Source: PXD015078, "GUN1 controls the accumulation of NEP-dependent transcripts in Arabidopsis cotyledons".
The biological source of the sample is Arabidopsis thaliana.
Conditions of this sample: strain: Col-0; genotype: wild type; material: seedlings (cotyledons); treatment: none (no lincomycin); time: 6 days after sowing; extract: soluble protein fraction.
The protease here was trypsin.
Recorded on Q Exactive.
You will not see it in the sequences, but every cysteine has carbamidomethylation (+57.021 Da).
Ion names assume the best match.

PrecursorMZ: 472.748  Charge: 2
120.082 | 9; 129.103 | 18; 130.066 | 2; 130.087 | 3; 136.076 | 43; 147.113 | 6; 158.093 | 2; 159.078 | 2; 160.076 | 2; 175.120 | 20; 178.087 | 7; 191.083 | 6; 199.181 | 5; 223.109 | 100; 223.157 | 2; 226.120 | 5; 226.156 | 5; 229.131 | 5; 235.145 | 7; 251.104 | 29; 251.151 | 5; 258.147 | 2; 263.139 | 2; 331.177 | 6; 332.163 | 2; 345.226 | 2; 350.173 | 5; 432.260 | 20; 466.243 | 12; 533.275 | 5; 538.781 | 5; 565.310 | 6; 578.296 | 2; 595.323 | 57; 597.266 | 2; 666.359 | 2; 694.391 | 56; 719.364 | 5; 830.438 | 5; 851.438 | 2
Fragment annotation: y1 +R (175.120), y3 +VA (345.226), y4 +S (432.260), y5 +Y (595.323), y6 +V (694.391), b2 +SY (251.104), b3 +V (350.173), y1-NH3 (158.093), y2-NH3 (229.131), y5-NH3 (578.296), b3-H2O (332.163), a2 (223.109), int(YV-CO) (235.145), int(SVA) (258.147), int(YV) (263.139), imm. Y (136.076)
Likeliest peptide: SYVYSVAR
ID confidence: 99%
Calculated monoisotopic mass: 943.4763 Da; Order not shown by the fragments: S1-Y2, V6-A7